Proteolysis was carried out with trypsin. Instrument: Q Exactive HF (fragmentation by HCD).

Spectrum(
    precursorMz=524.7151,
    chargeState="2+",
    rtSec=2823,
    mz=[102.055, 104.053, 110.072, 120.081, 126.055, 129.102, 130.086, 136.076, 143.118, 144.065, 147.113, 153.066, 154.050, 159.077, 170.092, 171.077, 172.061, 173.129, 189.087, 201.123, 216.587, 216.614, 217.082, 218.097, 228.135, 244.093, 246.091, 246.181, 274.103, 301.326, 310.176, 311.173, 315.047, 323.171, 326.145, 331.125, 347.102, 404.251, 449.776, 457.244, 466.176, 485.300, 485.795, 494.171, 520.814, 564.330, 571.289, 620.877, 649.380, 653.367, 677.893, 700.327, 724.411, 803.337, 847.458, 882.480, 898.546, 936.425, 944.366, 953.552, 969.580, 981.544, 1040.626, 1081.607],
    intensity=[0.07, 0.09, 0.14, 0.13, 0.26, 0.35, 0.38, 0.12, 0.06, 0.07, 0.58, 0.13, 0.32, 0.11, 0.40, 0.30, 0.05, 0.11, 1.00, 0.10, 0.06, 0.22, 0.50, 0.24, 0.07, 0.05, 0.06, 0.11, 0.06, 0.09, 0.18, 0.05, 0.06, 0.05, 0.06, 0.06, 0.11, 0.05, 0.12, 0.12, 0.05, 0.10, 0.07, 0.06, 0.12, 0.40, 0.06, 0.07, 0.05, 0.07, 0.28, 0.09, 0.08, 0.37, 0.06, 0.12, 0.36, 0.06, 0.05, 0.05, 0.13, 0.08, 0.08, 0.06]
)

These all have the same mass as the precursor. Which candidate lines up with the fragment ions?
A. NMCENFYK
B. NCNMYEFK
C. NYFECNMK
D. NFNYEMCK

Pick A, NMCENFYK. Match counts for b and y ions: 7 for A, 1 for B, 1 for C and 1 for D.

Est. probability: 99%
Explained peaks: 147.11 [y1]; 310.18 [y2]; 457.24 [y3]; 571.29 [y4]; 700.33 [y5]; 803.34 [y6]; 246.09 [b2]; 129.10 [y1-18]; 130.09 [y1-17]; 218.10 [a2]; 347.10 [int. CEN]; 494.17 [int. CENF]; 102.06 [imm. E]; 104.05 [imm. M]; 120.08 [imm. F]; 136.08 [imm. Y]
Probable second peptide in the scan: SEGGLSAAPARAVSAVK/3 at m/z 524.29, with 217.08 [b2]; 246.18 [y2]; 274.10 [b3]; 331.13 [b4]; 404.25 [y4]; 898.55 [y9]; 969.58 [y10]; 1040.63 [y11]